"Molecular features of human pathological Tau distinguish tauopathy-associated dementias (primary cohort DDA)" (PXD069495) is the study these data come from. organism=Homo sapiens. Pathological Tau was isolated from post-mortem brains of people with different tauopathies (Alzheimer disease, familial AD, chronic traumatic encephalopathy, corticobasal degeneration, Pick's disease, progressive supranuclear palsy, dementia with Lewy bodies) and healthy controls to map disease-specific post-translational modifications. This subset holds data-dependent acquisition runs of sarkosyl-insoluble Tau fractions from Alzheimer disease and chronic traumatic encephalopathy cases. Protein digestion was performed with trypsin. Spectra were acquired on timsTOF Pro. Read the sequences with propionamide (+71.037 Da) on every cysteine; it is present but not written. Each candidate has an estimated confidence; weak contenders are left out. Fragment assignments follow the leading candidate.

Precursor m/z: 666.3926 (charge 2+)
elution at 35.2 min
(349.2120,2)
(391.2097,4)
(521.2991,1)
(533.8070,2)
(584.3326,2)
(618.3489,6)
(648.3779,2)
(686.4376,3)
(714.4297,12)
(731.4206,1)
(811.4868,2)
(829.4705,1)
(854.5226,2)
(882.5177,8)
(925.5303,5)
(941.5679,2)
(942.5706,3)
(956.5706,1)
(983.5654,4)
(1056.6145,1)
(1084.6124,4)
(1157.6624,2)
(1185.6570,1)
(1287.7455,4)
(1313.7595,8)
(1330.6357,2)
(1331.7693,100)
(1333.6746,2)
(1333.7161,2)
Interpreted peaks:
  349.21 y3 +TTK
  521.30 y5 +AT
  618.35 y6 +P
  731.42 y7 +L
  941.57 y9 +PL
  391.21 b3 +FSR
  714.43 b6 +PLL
  811.49 b7 +P
  882.52 b8 +A
  983.57 b9 +T
  1084.61 b10 +T
  1185.66 b11 +T
  533.81 b10-H2O^2+
  584.33 b11-H2O^2+
  686.44 a6
  854.52 a8
  1056.61 a10
  1157.66 a11
  1331.77 prec
Top hit: FSRPLLPATTTK (confident)
Modified residues: none | Elemental formula: C61H102N16O17 | Theoretical neutral mass: 1330.7609 Da | Error: +7.3 ppm | Explained intensity: 84% | Taxon: Homo sapiens | Precursor neutral mass: 1330.771 Da | Order not shown by the fragments: F1-R3, P4-L5